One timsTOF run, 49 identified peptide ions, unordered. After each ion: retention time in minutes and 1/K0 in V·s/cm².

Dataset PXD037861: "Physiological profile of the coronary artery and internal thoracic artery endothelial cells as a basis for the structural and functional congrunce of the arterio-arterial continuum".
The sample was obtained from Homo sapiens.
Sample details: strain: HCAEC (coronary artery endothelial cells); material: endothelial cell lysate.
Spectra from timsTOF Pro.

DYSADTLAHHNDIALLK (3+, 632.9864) RT 23.0 min; 1/K0 = 0.880
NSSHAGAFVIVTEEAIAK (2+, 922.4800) RT 27.1 min; 1/K0 = 1.151
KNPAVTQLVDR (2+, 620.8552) RT 14.0 min; 1/K0 = 0.939
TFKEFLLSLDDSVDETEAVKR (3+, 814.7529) RT 35.0 min; 1/K0 = 1.068
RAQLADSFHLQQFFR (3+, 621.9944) RT 30.1 min; 1/K0 = 0.925
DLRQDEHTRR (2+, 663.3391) RT 6.1 min; 1/K0 = 0.935
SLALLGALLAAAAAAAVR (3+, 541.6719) RT 47.6 min; 1/K0 = 0.937
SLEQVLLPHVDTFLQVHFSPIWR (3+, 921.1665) RT 45.4 min; 1/K0 = 1.069
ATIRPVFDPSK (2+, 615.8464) RT 16.4 min; 1/K0 = 0.954
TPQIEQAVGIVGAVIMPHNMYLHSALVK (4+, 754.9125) RT 42.0 min; 1/K0 = 1.011
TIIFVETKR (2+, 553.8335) RT 16.9 min; 1/K0 = 0.932
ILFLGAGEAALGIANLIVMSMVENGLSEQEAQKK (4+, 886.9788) RT 47.7 min; 1/K0 = 1.138
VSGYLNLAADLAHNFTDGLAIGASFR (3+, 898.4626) RT 46.8 min; 1/K0 = 1.179
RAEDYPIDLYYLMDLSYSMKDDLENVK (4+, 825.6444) RT 46.1 min; 1/K0 = 1.038
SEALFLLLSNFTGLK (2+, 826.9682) RT 47.0 min; 1/K0 = 1.142
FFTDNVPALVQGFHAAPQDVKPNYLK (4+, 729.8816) RT 34.3 min; 1/K0 = 1.021
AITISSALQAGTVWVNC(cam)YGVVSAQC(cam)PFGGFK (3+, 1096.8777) RT 46.0 min; 1/K0 = 1.204
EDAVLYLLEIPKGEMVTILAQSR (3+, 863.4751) RT 46.7 min; 1/K0 = 1.140
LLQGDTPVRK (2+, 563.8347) RT 9.5 min; 1/K0 = 0.923
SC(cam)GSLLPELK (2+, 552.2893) RT 23.5 min; 1/K0 = 0.871
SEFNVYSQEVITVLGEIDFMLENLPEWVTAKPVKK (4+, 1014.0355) RT 47.7 min; 1/K0 = 1.163
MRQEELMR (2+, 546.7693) RT 9.7 min; 1/K0 = 0.912
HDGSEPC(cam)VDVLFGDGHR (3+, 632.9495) RT 22.4 min; 1/K0 = 0.936
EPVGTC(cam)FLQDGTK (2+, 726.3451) RT 20.7 min; 1/K0 = 1.017
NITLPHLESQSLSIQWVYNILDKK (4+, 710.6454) RT 43.6 min; 1/K0 = 1.026
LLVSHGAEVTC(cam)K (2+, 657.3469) RT 11.1 min; 1/K0 = 1.024
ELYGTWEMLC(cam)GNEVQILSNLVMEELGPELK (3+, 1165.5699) RT 47.4 min; 1/K0 = 1.240
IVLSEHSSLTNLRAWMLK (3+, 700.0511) RT 34.6 min; 1/K0 = 0.975
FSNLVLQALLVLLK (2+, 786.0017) RT 47.6 min; 1/K0 = 1.149
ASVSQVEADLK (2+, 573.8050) RT 18.0 min; 1/K0 = 0.900
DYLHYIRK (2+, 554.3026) RT 15.4 min; 1/K0 = 0.904
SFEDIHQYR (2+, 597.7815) RT 13.6 min; 1/K0 = 0.913
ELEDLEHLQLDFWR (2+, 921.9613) RT 35.5 min; 1/K0 = 1.176
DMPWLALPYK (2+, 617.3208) RT 36.7 min; 1/K0 = 0.917
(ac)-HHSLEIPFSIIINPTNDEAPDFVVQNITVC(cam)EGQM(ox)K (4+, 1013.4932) RT 47.6 min; 1/K0 = 1.075
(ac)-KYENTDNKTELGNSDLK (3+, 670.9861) RT 20.1 min; 1/K0 = 0.940
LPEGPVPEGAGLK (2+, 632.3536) RT 19.2 min; 1/K0 = 0.975
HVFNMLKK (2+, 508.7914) RT 11.2 min; 1/K0 = 0.873
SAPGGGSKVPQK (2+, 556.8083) RT 6.2 min; 1/K0 = 0.917
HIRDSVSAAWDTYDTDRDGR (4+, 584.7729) RT 18.1 min; 1/K0 = 0.898
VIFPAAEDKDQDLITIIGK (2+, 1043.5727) RT 33.4 min; 1/K0 = 1.250
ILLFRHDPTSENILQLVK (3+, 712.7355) RT 46.7 min; 1/K0 = 1.003
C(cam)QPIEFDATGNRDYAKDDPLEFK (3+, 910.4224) RT 26.6 min; 1/K0 = 1.040
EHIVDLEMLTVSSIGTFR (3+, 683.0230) RT 38.5 min; 1/K0 = 0.992
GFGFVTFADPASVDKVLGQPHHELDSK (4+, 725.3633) RT 33.7 min; 1/K0 = 1.001
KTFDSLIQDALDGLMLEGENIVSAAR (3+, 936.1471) RT 47.4 min; 1/K0 = 1.152
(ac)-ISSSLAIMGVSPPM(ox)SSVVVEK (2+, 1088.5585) RT 38.3 min; 1/K0 = 1.271
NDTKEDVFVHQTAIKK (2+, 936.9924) RT 11.6 min; 1/K0 = 1.165
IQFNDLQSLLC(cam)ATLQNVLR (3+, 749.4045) RT 47.3 min; 1/K0 = 1.013